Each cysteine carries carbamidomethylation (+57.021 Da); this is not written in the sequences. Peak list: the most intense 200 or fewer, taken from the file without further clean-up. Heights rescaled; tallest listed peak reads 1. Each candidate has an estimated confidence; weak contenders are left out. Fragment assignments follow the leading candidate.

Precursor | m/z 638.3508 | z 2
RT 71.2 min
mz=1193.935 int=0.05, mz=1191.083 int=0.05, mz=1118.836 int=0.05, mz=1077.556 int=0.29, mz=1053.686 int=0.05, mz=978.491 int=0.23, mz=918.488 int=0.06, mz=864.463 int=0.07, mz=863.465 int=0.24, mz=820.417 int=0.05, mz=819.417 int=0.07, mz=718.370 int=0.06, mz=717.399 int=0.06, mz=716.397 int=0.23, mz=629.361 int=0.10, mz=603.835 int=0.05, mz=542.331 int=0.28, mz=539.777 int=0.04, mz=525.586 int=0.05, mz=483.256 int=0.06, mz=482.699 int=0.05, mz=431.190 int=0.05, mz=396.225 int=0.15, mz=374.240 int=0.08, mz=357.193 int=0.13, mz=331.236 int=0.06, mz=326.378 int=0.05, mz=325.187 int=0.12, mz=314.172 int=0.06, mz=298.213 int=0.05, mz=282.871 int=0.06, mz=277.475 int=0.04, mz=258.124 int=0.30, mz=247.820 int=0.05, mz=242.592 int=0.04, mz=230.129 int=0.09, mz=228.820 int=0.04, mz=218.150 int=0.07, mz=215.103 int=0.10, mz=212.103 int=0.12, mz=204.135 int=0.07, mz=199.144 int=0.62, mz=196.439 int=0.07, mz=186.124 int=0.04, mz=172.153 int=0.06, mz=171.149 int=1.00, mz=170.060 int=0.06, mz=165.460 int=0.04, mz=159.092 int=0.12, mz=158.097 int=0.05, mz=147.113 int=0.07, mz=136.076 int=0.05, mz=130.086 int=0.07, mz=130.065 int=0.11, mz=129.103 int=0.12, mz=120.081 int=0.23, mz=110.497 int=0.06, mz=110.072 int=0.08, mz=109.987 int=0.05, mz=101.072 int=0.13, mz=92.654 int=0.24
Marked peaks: y1 +K (147.113); y2 +A (218.150); y3 +I (331.236); y5 +PN (542.331); y6 +S (629.361); y7 +S (716.397); y8 +F (863.465); y9 +D (978.491); y10 +V (1077.556); b2 +VV (199.144); b3 +V (298.213); y1-18 (129.103); y1-17 (130.086); a2 (171.149); internal-PN (212.103); internal-VD (215.103); internal-VVD (314.172); internal-PNI (325.187); internal-PNIA (396.225); imm F (120.081); a2+i (172.153); y7+i (717.399); y8+i (864.463)
Call: VVVDFSSPNIAK
Conf.: secure
PTMs: none
Molecular formula: C58H94N14O18
Calculated mass: 1274.6871 Da
Precursor error: -0.0 ppm
Cleavages seen: 9 of 11
Protein match: Arginine--tRNA ligase, cytoplasmic (RARS1, A0A671U902)
Observed mass: 1274.687 Da
Order not fixed by the main ion series: P8-N9

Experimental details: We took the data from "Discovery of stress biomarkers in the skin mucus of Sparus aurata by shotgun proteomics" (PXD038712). The sample was prepared from Sparus aurata. Recorded for this sample: material: skin mucus; treatment: hypoxia. The digest was prepared with trypsin. The instrument used was Q Exactive.